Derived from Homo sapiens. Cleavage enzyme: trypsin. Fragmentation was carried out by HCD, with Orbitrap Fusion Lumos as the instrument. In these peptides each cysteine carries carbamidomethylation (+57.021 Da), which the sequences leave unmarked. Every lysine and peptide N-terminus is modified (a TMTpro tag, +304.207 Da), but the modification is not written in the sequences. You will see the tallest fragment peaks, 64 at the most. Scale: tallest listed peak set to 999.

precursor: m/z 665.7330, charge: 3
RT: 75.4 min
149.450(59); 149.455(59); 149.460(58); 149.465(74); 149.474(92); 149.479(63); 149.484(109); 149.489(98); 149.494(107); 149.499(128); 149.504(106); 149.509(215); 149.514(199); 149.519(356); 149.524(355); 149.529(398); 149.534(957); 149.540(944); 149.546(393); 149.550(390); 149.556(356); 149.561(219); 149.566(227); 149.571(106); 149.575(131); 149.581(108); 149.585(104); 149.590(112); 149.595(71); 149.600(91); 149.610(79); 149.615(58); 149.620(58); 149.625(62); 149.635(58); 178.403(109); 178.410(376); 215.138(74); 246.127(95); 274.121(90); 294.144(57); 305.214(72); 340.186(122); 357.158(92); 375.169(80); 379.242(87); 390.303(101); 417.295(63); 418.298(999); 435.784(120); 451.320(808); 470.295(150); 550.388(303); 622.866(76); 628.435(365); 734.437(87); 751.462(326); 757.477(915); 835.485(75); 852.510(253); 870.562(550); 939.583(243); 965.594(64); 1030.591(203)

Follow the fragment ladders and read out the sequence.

The neutral mass calculated from the precursor m/z 665.7330 and charge 3+ is 1994.177 Da.

y series, C-terminal residue first, counted from water plus a proton (19.018):
y1 451.320: +432.302 = K(+304.21)
y2 550.388: +99.068 = V
y4 751.462: +201.074 = possibly N + S (order not shown)
y5 852.510: +101.048 = T
y6 965.594: +113.084 = L/I
Subtracting the last y ion from MH+: 1029.59 = a gap that this step does not resolve

Here is the b series, read from the N-terminus and starting from a proton (1.007):
b1 418.298: +417.291 = L/I with the terminal +304.21
b3 628.435: +210.137 = possibly L/I + P (order not shown)
b4 757.477: +129.042 = E
b5 870.562: +113.085 = L/I
b6 1030.591: +160.029 = C(+57.02)

These singly charged ions give only part of the sequence: L{210.137}ELCLT{201.074}VK. Read L as L or I.

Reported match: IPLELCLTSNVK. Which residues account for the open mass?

- PL: calculated 210.137, observed 210.137
- SN: calculated 201.075, observed 201.074
Its calculated mass is 1994.173 Da, and the precursor gives 1994.177.

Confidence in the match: 99%
Identified fragments:
ion	m/z
y1+	451.320
y2+	550.388
y4+	751.462
y5+	852.510
y6+	965.594
b1+	418.298
b3+	628.435
b4+	757.477
b5+	870.562
b6+	1030.591
y4-NH3+	734.437
y5-NH3+	835.485
a1+	390.303
internal PLE	340.186
internal CLT-H2O	357.158
internal CLT	375.169
intact tag	305.214